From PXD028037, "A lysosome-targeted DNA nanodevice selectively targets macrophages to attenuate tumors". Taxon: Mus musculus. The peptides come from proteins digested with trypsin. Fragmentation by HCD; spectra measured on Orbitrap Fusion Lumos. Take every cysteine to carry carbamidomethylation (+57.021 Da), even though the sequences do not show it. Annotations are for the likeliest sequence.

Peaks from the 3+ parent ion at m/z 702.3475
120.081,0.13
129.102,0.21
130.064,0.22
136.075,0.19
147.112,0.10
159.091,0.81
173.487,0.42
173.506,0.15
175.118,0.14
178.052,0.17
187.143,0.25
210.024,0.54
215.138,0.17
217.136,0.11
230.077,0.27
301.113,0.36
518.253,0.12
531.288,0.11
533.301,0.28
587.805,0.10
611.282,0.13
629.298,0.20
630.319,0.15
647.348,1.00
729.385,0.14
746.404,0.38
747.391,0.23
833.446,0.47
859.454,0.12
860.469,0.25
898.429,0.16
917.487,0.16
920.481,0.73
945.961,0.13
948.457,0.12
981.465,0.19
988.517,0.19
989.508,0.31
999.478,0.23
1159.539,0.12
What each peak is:
- 175.118: y1 +R
- 533.301: y5
- 647.348: y6 +N
- 746.404: y7 +V
- 833.446: y8 +S
- 920.481: y9 +S
- 629.298: b7
- 898.429: b10 +PTA
- 999.478: b11 +T
- 630.319: y6-NH3
- 729.385: y7-NH3
- 611.282: b7-H2O
- 981.465: b11-H2O
- 159.091: W immonium
What it could be:
#1 AGVGSEQPTATWSSVNSSALR (prob. 90%)
PTMs: none; Molecular formula: C88H141N27O33; Calculated monoisotopic mass: 2104.0185 Da; Mass error: +1.0 ppm; Bonds covered: 9 of 20; Protein match: B-cell differentiation antigen CD72 (Cd72, P21855); Neutral mass: 2104.021 Da